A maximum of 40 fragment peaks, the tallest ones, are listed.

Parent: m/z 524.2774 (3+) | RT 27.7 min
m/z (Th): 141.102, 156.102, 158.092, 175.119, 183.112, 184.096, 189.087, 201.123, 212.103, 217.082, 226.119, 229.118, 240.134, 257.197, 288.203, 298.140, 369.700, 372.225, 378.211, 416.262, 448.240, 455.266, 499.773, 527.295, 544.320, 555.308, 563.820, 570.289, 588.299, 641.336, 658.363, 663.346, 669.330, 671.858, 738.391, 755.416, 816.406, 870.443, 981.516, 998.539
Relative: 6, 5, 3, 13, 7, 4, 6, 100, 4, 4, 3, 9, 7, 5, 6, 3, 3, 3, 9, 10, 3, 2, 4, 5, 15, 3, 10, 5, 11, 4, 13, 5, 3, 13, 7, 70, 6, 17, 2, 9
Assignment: DLSEKKDPNQQLR
P(correct): 99%
Runners-up: -
Modified residues: none
Precursor error: -0.5 ppm
Intensity explained: 87%
Cleavages seen: 10 of 12
Organism: Equus caballus
Neutral mass: 1569.810 Da
Labelled peaks: y1-NH3 at 158.092; y1 at 175.119; internal-SE-CO at 189.087; a2 at 201.123; internal-PN at 212.103; internal-SE at 217.082; b2 at 229.118; internal-KK at 257.197; y2 at 288.203; b3-H2O at 298.140; y6-NH3^2 at 369.700; internal-KKD at 372.225; y6^2 at 378.211; y3 at 416.262; y11^3 at 448.240; y8^2 at 499.773; y4-NH3 at 527.295; y4 at 544.320; y9-NH3^2 at 555.308; y9^2 at 563.820; y5-NH3 at 641.336; y5 at 658.363; y11-NH3^2 at 663.346; y11^2 at 671.858; y6-NH3 at 738.391; y6 at 755.416; b7 at 816.406; y7 at 870.443; y8-NH3 at 981.516; y8 at 998.539

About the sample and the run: Taxonomy: Equus caballus. Plasma lysed in Na2CO3 with inhibitors, sonicated, urea/thiourea denatured, reduced (DTT), alkylated (iodoacetamide), Lys-C/trypsin digested, lipids precipitated with formic acid, desalted; processed in batches of 12; LC-MS/MS on Orbitrap (Exactive Plus / Exploris 480). The sample was digested using trypsin. Fragmentation was carried out by HCD.